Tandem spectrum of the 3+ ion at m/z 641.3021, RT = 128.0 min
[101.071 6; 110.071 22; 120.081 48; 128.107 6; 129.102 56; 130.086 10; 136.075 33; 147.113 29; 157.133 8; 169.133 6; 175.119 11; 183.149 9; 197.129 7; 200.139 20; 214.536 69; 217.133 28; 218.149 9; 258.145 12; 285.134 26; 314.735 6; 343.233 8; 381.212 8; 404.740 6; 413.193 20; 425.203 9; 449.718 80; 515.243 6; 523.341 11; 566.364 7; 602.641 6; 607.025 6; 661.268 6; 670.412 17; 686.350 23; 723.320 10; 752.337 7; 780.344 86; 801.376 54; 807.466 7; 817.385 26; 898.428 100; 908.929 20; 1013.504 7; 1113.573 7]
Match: FHQYFGPFPDGFTYAK
How sure: confident, 99%
Modifications: none
Chemical formula: C96H120N20O23
Bond coverage: 10 of 15
Source protein: Acetylornithine aminotransferase (argD, B9LA66)
Assignments:
[101.071 6 = imm. Q; 110.071 22 = imm. H; 120.081 48 = imm. F; 128.107 6 = ?; 129.102 56 = y(1)-H2O+; 130.086 10 = y(1)-NH3+; 136.075 33 = imm. Y; 147.113 29 = y(1)+; 157.133 8 = ?; 169.133 6 = ?; 175.119 11 = ?; 183.149 9 = ?; 197.129 7 = ?; 200.139 20 = y(2)-H2O+; 214.536 69 = ?; 217.133 28 = ?; 218.149 9 = y(2)+; 258.145 12 = ?; 285.134 26 = b(2)+; 314.735 6 = ?; 343.233 8 = ?; 381.212 8 = y(3)+; 404.740 6 = ?; 413.193 20 = b(3)+; 425.203 9 = ?; 449.718 80 = y(8)++; 515.243 6 = ?; 523.341 11 = ?; 566.364 7 = ?; 602.641 6 = ?; 607.025 6 = ?; 661.268 6 = ?; 670.412 17 = ?; 686.350 23 = y(6)+; 723.320 10 = b(5)+; 752.337 7 = ?; 780.344 86 = b(6)+; 801.376 54 = y(7)+; 807.466 7 = ?; 817.385 26 = ?; 898.428 100 = y(8)+; 908.929 20 = ?; 1013.504 7 = ?; 1113.573 7 = ?]

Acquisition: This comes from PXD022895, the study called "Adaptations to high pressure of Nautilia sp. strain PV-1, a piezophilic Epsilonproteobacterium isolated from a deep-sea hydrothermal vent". The biological material was derived from Nautilia sp. PV-1. Sample conditions: strain: PV-1; material: cells; genome: NZ_CP026530. Digestion of the proteins employed trypsin. Acquisition instrument: Q Exactive HF.